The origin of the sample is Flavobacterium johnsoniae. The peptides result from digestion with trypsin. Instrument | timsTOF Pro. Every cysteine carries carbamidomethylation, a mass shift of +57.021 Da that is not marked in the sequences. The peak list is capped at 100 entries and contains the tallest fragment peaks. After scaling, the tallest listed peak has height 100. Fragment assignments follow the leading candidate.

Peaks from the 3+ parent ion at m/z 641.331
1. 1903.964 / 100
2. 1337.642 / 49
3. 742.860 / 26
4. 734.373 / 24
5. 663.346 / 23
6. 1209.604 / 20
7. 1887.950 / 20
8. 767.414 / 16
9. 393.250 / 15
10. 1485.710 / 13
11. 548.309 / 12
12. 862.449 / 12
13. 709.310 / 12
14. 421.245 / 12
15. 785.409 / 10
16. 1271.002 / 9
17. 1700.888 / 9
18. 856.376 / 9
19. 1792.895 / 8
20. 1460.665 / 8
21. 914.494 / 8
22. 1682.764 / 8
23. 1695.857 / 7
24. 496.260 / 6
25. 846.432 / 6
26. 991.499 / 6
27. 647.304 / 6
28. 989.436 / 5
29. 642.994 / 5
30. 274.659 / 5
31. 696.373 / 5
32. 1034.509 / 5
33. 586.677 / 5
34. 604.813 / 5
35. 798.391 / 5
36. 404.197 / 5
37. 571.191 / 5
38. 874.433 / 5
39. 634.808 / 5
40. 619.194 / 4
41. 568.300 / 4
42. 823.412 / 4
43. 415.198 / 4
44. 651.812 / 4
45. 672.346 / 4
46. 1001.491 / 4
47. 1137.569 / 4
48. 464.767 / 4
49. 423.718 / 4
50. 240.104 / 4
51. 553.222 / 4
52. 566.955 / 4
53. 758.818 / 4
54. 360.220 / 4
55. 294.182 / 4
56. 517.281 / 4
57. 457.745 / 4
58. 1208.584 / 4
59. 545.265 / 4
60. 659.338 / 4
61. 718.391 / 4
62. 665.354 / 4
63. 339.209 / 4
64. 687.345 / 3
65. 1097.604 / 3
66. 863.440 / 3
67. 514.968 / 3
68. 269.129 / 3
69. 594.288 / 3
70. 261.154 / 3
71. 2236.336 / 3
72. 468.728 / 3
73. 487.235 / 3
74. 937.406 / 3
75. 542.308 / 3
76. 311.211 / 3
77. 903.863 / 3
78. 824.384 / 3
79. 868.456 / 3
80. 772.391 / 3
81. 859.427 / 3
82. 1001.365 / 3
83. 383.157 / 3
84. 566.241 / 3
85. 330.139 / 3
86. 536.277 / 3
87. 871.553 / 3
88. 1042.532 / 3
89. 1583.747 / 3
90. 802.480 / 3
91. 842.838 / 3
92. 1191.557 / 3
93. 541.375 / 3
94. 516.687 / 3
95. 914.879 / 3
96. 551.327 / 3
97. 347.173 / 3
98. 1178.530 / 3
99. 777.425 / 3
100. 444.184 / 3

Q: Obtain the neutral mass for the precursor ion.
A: 1920.971 Da; that is (m/z − 1.00728) times 3.

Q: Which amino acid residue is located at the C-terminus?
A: It is arginine (R).

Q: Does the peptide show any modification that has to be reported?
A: The answer is no.

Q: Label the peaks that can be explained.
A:
274.659,y(5)++
311.211,a(3)
339.209,b(3)
347.173,internal AFQ
421.245,b(4)-NH3
487.235,y(9)-NH3++
548.309,y(5)
604.813,y(11)++
663.346,y(6)
696.373,b(6)-H2O
734.373,y(7)
742.860,y(13)++
767.414,b(7)-H2O
785.409,b(7)
862.449,y(8)
874.433,b(16)++
914.494,b(8)-H2O
1042.532,b(9)-H2O
1137.569,y(10)
1191.557,y(11)-NH3
1208.584,y(11)
1337.642,y(12)

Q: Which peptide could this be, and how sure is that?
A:
1. QPLVFEAFQQADGSTKR - 0.99

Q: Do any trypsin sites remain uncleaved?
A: The chain stayed uncut after K16, which makes 1.

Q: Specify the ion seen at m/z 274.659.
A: It is y(5)++ at m/z 274.659: the last 5 residues (GSTKR), charge 2+.

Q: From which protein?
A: histidine kinase (BKM63_15460, A0A1J7BR68), residues 687 to 703 (not unique: other genes encoding it, 1).